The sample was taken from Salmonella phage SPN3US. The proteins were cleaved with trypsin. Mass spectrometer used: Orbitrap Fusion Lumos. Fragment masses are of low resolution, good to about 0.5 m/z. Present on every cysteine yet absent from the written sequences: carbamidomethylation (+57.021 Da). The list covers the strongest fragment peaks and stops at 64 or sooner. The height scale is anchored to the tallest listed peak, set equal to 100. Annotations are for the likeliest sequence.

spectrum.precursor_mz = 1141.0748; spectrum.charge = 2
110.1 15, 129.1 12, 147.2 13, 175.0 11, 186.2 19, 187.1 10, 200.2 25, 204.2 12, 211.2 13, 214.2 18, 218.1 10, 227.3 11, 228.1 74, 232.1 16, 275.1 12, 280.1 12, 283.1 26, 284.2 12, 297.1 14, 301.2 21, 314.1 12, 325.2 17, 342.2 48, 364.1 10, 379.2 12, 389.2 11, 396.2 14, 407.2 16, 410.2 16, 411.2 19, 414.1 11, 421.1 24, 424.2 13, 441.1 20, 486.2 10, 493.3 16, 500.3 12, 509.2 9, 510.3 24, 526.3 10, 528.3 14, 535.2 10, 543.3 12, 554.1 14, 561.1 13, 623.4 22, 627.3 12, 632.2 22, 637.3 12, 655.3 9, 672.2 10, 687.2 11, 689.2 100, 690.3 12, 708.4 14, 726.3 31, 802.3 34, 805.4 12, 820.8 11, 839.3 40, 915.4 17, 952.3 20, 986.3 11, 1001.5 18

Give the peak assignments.
- y2 +GK, 204.2
- y3 +C, 364.1
- y4 +G, 421.1
- y5 +N, 535.2
- y6 +P, 632.2
- y7 +G, 689.2
- y8 +I, 802.3
- y9 +I, 915.4
- y10 +A, 986.3
- b2 +NL, 228.1
- b3 +N, 342.2
- b4 +V, 441.1
- b5 +S, 528.3
- y7-NH3, 672.2
- b4-NH3, 424.2
- b5-H2O, 510.3
- b6-H2O, 623.4
- a3, 314.1
- a5, 500.3
- immonium H, 110.1
- y7 isotope, 690.3

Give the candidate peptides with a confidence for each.
NLNVSIPDGHFTAIIGPNGCGK
Match probability: 99%

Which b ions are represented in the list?
b2, b3, b4 and b5.

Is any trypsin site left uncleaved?
There are none.

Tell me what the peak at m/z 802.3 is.
Ion y8 is the peak at m/z 802.3: the last 8 residues (IGPNGCGK), charge 1+.